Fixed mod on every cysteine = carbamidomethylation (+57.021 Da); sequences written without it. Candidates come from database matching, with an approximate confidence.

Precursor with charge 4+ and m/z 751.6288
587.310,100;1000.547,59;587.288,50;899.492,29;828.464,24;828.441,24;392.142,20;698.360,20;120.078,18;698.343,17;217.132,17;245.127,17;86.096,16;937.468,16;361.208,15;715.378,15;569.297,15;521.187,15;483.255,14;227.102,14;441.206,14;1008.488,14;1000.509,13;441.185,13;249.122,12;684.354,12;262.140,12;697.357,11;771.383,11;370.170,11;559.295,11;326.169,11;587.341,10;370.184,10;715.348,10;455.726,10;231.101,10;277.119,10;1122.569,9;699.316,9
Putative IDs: {"ETPFLSNPGTNLVFEDEITALQPEVDK": "probable, 90%"}
Modifications: none; Chemical formula: C134H207N31O47; Share of listed intensity explained: 50%; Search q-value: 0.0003; From protein: 5'-nucleotidase (NT5E, P21589); Position in protein: 180-206; Protein's organism: Homo sapiens
Labelled peaks: 86.096 = Imm-L/I; 231.101 = b2; 262.140 = y2; 277.119 = internal FE; 361.208 = y3; 441.206 = internal PEVD; 559.295 = internal PFLSN; 569.297 = y5-H2O; 587.310 = y5; 697.357 = y6-H2O; 698.343 = y6-NH3; 715.378 = y6; 771.383 = b7-H2O; 828.441 = y7; 899.492 = y8; 1000.547 = y9

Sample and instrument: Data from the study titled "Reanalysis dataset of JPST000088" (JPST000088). Organism(s): Homo sapiens. The protease here was trypsin. The spectra were recorded on TripleTOF 5600.